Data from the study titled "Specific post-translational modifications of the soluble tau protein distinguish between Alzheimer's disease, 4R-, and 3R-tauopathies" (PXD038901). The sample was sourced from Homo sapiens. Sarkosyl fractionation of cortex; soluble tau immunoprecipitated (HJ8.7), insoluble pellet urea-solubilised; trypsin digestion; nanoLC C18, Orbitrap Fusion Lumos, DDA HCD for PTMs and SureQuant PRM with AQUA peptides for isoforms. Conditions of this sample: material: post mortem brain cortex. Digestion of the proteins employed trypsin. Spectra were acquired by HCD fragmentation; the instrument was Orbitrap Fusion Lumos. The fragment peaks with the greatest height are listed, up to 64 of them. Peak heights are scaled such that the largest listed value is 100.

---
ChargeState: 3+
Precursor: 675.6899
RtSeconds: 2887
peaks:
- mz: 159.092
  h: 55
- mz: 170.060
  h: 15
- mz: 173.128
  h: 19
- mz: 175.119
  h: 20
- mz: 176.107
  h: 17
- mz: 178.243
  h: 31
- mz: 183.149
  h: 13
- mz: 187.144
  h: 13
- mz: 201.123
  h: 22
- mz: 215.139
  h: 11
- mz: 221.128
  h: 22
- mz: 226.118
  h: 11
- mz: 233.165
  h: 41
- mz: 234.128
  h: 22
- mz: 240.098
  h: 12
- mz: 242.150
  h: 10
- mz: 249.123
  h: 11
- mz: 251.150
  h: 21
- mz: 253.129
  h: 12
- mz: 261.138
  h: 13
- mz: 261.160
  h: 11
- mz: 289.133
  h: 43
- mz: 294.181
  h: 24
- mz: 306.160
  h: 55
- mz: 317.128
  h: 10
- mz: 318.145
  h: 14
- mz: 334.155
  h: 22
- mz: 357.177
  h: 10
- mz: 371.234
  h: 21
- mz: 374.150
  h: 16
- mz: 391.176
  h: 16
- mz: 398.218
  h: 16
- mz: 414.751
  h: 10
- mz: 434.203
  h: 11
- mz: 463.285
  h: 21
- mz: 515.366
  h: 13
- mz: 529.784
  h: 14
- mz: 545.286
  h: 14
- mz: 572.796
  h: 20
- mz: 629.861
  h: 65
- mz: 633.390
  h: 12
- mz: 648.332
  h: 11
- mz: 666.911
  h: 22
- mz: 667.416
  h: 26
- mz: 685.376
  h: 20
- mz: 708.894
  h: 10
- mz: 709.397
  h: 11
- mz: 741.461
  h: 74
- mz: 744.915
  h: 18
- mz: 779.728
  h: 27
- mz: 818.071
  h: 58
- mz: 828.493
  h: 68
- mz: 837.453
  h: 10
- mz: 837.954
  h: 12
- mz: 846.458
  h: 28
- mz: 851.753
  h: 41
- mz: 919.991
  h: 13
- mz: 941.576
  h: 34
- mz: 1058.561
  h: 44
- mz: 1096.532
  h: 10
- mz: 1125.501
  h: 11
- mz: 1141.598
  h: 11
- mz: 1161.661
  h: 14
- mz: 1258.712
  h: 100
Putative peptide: WFGFAGTPGYLSPEVLRK
Probability correct: 99%
Formula: C98H141N23O24
Theoretical neutral mass: 2024.0520 Da
Mass error: -2.0 ppm
Explained intensity: 46%
Cleavages seen: 10 of 17
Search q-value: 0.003
Termini: one end was not made by the enzyme
Explained peaks: 1258.712 = y11, 741.461 = y6, 828.493 = y7, 629.861 = y11²⁺, 306.160 = a2, 159.092 = Imm-W, 941.576 = y8, 846.458 = y16²⁺, 334.155 = b2, 201.123 = int(LS), 371.234 = y6²⁺, 173.128 = int(LS-CO), 391.176 = b3, 1161.661 = y10, 318.145 = int(PGY), 919.991 = y17²⁺, 515.366 = y4, 837.954 = y16-H2O²⁺+i, 709.397 = y13²⁺+i, 414.751 = y7²⁺, 837.453 = y16-H2O²⁺, 708.894 = y13²⁺